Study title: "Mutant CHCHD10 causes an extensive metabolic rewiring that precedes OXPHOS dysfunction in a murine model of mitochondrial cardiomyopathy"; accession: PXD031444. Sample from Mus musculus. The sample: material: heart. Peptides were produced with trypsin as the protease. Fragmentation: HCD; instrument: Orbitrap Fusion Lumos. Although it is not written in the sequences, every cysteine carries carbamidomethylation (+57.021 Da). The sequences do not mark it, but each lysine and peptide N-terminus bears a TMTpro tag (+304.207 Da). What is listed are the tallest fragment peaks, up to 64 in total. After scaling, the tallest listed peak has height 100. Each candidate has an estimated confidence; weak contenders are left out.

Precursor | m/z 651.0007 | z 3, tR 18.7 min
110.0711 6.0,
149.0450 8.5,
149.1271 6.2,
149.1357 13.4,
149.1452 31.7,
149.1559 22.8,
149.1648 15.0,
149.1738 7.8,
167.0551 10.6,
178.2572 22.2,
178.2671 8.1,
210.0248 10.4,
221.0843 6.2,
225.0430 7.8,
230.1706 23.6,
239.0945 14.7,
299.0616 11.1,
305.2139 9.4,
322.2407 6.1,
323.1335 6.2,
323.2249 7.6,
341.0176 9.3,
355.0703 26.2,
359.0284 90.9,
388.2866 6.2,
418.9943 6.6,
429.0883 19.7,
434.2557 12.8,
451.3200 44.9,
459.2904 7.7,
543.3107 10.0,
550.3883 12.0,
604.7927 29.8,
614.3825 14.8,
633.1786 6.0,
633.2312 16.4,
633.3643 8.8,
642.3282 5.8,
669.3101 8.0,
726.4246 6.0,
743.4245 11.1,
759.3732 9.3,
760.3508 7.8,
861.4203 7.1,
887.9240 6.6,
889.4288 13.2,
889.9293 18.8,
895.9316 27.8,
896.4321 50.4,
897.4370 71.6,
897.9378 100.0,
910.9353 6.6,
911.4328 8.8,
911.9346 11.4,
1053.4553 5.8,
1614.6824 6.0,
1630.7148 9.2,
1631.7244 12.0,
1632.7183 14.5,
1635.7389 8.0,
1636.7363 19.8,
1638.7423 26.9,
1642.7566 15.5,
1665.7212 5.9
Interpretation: ESEASREDEYK
How sure: 90%
Mods: only the fixed ones
Monoisotopic mass: 1949.9827 Da
Intensity explained: 14%
Backbone bonds with an ion: 4 of 10
Protein's organism: Mus musculus
Precursor neutral mass: 1949.980 Da
Residues whose order the peaks leave open: S2-D8
What each peak is:
* 305.2139 = intact tag
* 434.2557 = b1
* 451.3200 = y1
* 604.7927 = b8²⁺
* 614.3825 = y2
* 642.3282 = y8-H2O²⁺
* 669.3101 = b9²⁺
* 743.4245 = y3
* 759.3732 = y10²⁺